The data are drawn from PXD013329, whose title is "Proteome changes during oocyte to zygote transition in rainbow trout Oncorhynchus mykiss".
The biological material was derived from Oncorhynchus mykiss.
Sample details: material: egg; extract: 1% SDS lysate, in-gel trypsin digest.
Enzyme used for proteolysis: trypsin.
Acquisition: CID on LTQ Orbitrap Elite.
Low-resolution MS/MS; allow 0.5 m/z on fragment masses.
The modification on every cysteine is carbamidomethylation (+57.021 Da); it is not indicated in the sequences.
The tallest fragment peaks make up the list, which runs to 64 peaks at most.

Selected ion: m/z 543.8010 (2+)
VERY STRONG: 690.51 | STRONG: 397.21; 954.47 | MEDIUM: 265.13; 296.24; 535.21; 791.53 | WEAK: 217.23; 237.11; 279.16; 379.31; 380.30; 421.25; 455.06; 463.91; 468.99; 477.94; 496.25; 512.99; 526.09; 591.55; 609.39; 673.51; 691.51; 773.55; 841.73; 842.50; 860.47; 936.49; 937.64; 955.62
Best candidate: ILNHLVTYN [99%]
PTMs: none
Mass error: +0.5 ppm
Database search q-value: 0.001
Observed mass: 1085.587 Da
Cleavage: one end was not made by the enzyme
Assignments:
y2-NH3	279.16
y2	296.24
y3-NH3	380.30
y3	397.21
b8²⁺	477.94
y4	496.25
b5	591.55
y5	609.39
b6	690.51
b6+i	691.51
b7-H2O	773.55
b7	791.53
y7-H2O	842.50
y7	860.47
b8-H2O	936.49
b8	954.47